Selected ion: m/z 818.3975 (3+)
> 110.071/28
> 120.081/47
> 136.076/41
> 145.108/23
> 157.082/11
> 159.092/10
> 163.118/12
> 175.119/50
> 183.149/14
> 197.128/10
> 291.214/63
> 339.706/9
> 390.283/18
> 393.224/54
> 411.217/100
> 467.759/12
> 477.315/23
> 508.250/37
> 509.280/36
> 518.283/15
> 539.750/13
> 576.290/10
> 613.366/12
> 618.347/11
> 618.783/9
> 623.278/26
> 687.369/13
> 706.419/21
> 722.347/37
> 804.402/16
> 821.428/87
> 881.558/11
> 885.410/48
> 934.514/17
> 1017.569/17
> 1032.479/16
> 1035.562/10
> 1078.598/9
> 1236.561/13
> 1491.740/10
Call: (itraq4)-REYLDLTASNNFYVDDFAR
Certainty: 99%
PTMs: an iTRAQ 4-plex tag on the N-terminus | Calculated monoisotopic mass: 2452.1781 Da | Precursor error: -3.0 ppm | Share of listed intensity explained: 67% | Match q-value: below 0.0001 | Residues the ladder does not order: R1-D5, A8-N11, F17-A18
Marked peaks:
  175.119 y_1
  393.224 y_3
  508.250 y_4
  623.278 y_5
  722.347 y_6
  885.410 y_7
  1032.479 y_8
  821.428 b_5
  411.217 b_5++
  934.514 b_6
  467.759 b_6++
  1035.562 b_7
  518.283 b_7++
  576.290 b_3-NH3
  804.402 b_5-NH3
  509.280 b_7-H2O++
  120.081 immonium F
  136.076 immonium Y
  145.108 whole tag

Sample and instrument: The sample was prepared from Mus musculus. Conditions of this sample: material: sperm; itraq mix: Cmtm4 knockout and wild type. Enzyme: trypsin. Spectra were acquired on Q Exactive.